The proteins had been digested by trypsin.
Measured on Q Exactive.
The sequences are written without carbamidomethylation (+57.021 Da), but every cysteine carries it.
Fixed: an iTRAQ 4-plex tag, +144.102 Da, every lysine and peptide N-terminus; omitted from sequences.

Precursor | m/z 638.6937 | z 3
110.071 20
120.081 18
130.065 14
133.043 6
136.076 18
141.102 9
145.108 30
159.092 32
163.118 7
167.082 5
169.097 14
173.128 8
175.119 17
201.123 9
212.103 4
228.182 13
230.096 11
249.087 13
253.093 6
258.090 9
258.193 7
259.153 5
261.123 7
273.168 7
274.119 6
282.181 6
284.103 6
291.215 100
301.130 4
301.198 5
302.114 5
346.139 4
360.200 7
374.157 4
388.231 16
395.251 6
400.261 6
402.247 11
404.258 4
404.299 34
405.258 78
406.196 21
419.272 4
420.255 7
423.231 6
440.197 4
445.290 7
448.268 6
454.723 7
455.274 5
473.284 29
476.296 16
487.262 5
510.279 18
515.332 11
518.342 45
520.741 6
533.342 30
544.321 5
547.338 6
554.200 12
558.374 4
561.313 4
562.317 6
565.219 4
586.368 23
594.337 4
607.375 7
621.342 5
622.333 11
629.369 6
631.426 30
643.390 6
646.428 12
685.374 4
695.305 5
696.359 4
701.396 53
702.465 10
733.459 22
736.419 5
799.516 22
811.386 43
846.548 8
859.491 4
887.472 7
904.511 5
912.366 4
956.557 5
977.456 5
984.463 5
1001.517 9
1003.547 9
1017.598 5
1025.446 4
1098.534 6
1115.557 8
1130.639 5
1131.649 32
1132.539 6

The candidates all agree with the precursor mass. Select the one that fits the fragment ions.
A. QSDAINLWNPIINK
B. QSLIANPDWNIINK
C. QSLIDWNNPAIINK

The answer is C. The matched b and y ions number 6 for A, 8 for B and 15 for C.

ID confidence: secure, 99%
What each peak is:
y(1)	291.215
y(2)	405.258
b(5)	701.396
y(3)	518.342
W immonium	159.092
y(4)	631.426
intact tag	145.108
b(3)	473.284
b(4)	586.368
y(6)	799.516
y(2)-NH3	388.231
y(5)	702.465
b(7)	1001.517
b(8)	1115.557
b(2)	360.200
a(3)	445.290
b(1)	273.168
b(6)	887.472
int(PAI)	282.181
y(6)++	400.261
b(8)-NH3	1098.534
b(3)-H2O	455.274
a(4)	558.374